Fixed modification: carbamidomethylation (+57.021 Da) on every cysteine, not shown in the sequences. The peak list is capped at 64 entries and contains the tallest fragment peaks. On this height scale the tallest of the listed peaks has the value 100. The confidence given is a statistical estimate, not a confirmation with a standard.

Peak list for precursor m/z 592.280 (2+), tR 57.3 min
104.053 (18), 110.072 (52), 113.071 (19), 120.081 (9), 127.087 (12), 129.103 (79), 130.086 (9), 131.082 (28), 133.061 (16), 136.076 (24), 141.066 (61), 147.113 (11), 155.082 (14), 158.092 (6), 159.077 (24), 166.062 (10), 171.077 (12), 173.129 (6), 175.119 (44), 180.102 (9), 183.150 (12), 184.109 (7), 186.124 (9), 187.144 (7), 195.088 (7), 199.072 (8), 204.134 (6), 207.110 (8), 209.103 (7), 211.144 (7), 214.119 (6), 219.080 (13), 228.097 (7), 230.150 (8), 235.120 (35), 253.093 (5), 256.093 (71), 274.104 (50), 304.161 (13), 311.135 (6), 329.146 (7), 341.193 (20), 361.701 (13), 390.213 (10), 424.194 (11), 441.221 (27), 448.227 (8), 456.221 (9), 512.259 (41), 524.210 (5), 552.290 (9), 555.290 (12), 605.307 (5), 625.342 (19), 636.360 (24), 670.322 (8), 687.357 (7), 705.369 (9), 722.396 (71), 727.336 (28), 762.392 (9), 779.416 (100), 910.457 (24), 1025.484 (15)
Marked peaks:
175.119: y1
304.161: y2
441.221: y3
512.259: y4
625.342: y5
722.396: y6
361.701: y6(2+)
779.416: y7
390.213: y7(2+)
910.457: y8
1025.484: y9
159.077: b2
274.104: b3
158.092: y1-NH3
424.194: y3-NH3
705.369: y6-NH3
762.392: y7-NH3
141.066: b2-H2O
256.093: b3-H2O
131.082: a2
127.087: internal-GP-CO
155.082: internal-GP
183.150: internal-PL-CO
209.103: internal-AH
211.144: internal-PL
104.053: immonium M
110.072: immonium H
Candidates, best first:
- GTDMGPLAHER (confidence 0.99)
PTMs: none
Molecular formula: C48H78N16O17S
Calculated mass: 1182.5452 Da
Intensity explained: 62%
Taxon: Bordetella bronchiseptica
Order not fixed by the main ion series: G1-T2

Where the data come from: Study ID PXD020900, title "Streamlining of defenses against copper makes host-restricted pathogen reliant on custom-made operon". Material from Bordetella bronchiseptica was analysed. The study examines how Bordetella species cope with copper excess. Bacteria grown in Stainer-Scholte medium with or without 2 mM CuSO4 were analysed by shotgun proteomics of soluble and insoluble fractions to find copper-induced proteins. The peptides come from proteins digested with trypsin. The experiment used Q Exactive as its mass spectrometer.